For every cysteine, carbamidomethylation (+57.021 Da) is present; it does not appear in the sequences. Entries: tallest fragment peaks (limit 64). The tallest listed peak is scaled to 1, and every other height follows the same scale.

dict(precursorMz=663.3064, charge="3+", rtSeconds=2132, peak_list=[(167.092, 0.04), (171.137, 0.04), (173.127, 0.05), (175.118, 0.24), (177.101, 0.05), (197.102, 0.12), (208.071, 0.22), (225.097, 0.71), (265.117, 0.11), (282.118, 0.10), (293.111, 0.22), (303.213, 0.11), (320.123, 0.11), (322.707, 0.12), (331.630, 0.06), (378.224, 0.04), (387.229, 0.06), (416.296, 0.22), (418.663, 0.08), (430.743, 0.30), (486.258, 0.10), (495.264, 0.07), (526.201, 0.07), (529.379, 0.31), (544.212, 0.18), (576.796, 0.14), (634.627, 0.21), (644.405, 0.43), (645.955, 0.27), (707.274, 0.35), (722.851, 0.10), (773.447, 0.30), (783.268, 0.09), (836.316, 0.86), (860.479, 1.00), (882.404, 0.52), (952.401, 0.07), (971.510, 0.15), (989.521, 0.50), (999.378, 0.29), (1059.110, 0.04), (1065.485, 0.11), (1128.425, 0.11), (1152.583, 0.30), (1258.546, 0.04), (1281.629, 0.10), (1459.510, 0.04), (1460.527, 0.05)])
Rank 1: SHGFDYEYESEDLLKR
Assignment confidence: 99%
Monoisotopic mass: 1986.8959 Da
Matched intensity: 87%
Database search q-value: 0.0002
Protein's organism: Mycolicibacterium smegmatis
Neutral mass: 1986.897 Da
Residues whose order the peaks leave open: S1-H2, F4-D5
Identified fragments: 175.118 = y1 | 303.213 = y2 | 416.296 = y3 | 529.379 = y4 | 644.405 = y5 | 322.707 = y5²⁺ | 773.447 = y6 | 387.229 = y6²⁺ | 860.479 = y7 | 430.743 = y7²⁺ | 989.521 = y8 | 495.264 = y8²⁺ | 1152.583 = y9 | 576.796 = y9²⁺ | 1281.629 = y10 | 722.851 = y11²⁺ | 882.404 = y14²⁺ | 225.097 = b2 | 282.118 = b3 | 544.212 = b5 | 707.274 = b6 | 836.316 = b7 | 418.663 = b7²⁺ | 999.378 = b8 | 1128.425 = b9 | 1459.510 = b12 | 378.224 = y6-H2O²⁺ | 971.510 = y8-H2O | 486.258 = y8-H2O²⁺ | 526.201 = b5-H2O | 197.102 = a2 | 265.117 = int(YE-CO) | 293.111 = int(YE) | 320.123 = int(GFD)

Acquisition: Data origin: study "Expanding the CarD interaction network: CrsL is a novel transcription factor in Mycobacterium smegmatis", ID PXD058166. Taxon: Mycolicibacterium smegmatis. Digest: trypsin. Fragmentation by HCD; spectra measured on Orbitrap Fusion Lumos.